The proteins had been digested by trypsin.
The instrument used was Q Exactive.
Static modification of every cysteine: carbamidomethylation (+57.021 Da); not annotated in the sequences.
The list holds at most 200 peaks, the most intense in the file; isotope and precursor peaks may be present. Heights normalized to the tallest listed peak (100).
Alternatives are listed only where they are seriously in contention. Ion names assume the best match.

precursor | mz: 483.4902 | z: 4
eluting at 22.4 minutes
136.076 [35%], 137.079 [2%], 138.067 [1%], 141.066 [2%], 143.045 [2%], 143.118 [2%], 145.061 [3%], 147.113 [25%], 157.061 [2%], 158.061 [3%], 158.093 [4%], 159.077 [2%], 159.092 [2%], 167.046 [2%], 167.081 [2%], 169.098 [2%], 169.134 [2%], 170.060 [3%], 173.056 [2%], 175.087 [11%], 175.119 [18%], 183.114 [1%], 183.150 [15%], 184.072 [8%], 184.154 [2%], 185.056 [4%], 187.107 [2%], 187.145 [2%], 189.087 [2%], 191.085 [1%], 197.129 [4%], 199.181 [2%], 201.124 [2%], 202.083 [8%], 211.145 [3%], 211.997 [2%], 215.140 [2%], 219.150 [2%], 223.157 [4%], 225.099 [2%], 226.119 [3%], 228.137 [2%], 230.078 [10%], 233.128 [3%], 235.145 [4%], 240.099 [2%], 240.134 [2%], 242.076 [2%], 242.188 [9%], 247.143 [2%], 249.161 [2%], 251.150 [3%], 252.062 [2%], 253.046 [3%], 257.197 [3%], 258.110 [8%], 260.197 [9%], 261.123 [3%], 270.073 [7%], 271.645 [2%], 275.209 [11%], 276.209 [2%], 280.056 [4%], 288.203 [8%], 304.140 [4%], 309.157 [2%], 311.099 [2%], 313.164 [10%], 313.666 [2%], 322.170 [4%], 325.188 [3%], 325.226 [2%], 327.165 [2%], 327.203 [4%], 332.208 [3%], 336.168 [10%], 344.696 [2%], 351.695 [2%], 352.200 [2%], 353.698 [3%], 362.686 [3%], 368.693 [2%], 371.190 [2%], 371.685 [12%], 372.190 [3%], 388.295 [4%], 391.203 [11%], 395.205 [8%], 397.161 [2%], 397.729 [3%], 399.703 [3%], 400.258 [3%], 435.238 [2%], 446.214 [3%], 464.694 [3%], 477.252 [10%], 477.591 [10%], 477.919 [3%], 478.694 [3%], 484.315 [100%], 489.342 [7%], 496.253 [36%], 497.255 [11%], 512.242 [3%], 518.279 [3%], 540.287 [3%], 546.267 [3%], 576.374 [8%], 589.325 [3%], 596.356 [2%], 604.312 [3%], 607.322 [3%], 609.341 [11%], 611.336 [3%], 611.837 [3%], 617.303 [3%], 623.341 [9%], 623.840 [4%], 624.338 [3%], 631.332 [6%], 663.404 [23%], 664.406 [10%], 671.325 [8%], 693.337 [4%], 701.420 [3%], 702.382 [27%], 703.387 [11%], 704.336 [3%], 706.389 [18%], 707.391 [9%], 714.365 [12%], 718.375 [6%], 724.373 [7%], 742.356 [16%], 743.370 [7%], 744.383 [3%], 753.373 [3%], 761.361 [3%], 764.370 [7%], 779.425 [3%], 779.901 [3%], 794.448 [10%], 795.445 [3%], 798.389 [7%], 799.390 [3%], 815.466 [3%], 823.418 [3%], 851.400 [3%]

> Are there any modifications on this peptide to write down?
No, nothing to report.

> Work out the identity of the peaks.
136.08 (immonium Y), 147.11 (y(1)), 663.40 (y(6)), 275.21 (y(2)), 664.41 (y(6) isotope), 794.45 (y(7)), 230.08 (b(2)), 202.08 (a(2)), 576.37 (y(5)), 489.34 (y(4)), 270.07 (b(3)-NH3), 388.30 (y(3)), 546.27 (int. ERPY), 257.20 (y(2)-H2O), 332.21 (y(6)++), 397.73 (y(7)++), 779.43 (y(13)++), 795.45 (y(7) isotope), 137.08 (immonium Y isotope), 276.21 (y(2) isotope)

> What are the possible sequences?
NDGSAERPYFMSSTLKK
Assignment confidence: almost certain, 99%
Runners-up: -

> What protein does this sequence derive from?
Choline transporter-like protein 2 (Slc44a2, Q8BY89), residues 678 to 694.